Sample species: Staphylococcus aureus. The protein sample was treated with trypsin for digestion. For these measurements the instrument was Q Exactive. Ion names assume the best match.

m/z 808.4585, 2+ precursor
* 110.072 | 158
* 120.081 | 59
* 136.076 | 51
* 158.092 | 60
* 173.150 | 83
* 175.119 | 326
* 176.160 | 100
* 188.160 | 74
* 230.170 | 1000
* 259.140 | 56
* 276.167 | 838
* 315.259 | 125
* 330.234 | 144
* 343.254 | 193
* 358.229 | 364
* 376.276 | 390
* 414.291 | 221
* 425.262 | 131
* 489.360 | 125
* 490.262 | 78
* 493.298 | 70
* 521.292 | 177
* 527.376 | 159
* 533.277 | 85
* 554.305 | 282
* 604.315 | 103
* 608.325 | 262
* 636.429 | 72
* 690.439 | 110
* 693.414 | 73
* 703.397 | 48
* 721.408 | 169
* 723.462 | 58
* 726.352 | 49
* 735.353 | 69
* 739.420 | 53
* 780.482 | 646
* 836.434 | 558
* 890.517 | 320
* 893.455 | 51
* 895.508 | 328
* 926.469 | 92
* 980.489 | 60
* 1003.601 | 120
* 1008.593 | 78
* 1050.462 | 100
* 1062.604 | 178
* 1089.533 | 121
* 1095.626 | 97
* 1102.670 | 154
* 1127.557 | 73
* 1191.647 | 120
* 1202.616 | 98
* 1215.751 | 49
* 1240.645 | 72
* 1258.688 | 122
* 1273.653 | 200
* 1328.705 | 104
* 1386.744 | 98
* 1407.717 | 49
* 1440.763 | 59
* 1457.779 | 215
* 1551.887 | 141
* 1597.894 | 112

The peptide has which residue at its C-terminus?
Arginine (R)

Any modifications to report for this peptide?
Yes. To report: a TMT 6/10/11-plex tag on the N-terminus.

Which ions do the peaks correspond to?
175.119 y1
425.262 y3
554.305 y4
726.352 y6
926.469 y8
1089.533 y9
1202.616 y10
1273.653 y11
343.254 b1
414.291 b2
527.376 b3
690.439 b4
1062.604 b8
1191.647 b9
1328.705 b10
158.092 y1-NH3
315.259 a1
110.072 H immonium
136.076 Y immonium
230.170 whole tag

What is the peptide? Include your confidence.
(tmt)-LALYSLGDEHIR
Confidence: 90%

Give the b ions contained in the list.
b1, b2, b3, b4, b8, b9 and b10.

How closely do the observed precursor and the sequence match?
Expected m/z 808.4539; deviation +5.7 ppm.

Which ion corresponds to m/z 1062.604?
Ion b8 is the peak at m/z 1062.604: the first 8 residues (LALYSLGD), charge 1+.

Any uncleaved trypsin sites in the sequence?
Missed sites: 0.